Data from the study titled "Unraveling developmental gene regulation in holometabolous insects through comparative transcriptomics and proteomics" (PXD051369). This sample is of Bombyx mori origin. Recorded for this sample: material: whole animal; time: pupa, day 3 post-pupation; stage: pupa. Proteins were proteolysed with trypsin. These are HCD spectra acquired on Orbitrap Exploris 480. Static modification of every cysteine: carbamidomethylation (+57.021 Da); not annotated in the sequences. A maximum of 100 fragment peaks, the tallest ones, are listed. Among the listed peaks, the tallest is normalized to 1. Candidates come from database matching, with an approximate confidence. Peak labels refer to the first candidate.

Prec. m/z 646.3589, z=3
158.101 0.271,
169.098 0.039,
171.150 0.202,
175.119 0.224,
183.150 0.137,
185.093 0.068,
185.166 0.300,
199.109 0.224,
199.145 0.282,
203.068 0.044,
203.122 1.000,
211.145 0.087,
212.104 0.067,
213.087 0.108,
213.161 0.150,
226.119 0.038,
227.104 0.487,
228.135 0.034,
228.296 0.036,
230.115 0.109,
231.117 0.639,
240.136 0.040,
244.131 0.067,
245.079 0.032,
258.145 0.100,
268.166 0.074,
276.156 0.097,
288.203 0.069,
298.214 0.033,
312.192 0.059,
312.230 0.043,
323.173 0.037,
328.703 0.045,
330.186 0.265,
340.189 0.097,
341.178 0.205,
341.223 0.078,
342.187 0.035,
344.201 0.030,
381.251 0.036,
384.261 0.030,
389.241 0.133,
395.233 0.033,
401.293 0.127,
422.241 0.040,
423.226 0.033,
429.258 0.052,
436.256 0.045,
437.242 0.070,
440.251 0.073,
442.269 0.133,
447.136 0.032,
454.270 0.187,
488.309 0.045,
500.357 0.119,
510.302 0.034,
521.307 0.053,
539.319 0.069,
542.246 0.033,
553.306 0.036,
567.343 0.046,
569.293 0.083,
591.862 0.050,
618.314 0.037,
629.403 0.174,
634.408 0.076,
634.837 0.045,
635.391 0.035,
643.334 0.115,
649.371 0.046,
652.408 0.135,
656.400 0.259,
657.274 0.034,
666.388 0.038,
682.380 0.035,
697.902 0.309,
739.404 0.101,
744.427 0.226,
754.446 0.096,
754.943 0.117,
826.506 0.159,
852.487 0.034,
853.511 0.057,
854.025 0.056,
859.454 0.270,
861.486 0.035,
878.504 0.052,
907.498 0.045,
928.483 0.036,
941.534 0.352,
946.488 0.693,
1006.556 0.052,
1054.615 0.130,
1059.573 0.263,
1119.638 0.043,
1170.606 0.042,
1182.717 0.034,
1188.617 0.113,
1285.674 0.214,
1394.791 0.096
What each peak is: 175.119 = y1; 185.166 = a2; 213.161 = b2; 288.203 = y2; 312.192 = int(TPI); 340.189 = int(IPE); 341.223 = b3; 384.261 = y3-NH3; 401.293 = y3; 437.242 = int(PIPE); 440.251 = int(QTPI); 442.269 = b4; 447.136 = int(SDDE); 500.357 = y4; 521.307 = b5-H2O; 539.319 = b5; 542.246 = int(PEISD); 629.403 = y5; 643.334 = y11^2+; 652.408 = b6; 657.274 = int(PEISDD); 739.404 = y13-H2O^2+; 744.427 = y6; 859.454 = y7; 861.486 = b8-NH3; 878.504 = b8; 928.483 = y8-H2O; 946.488 = y8; 1059.573 = y9; 1170.606 = y10-H2O; 1188.617 = y10; 1285.674 = y11
Leading candidate: LVQTPIPEISDDEVLLR, probability 99%
Elemental formula: C86H145N21O29; Intensity explained: 35%; Backbone bonds with an ion: 15 of 16; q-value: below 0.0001; Precursor neutral mass: 1936.055 Da
Probable second peptide in the scan: MVVVLPDKIDGLPAVLEK, 3+, precursor 646.05. Ions: 231.117 = b2; 276.156 = y2; 330.186 = b3; 389.241 = y3; 429.258 = b4; 488.309 = y4; 656.400 = y6; 826.506 = y8; 941.534 = y9; 1054.615 = y10; 1182.717 = y11; 1394.791 = y13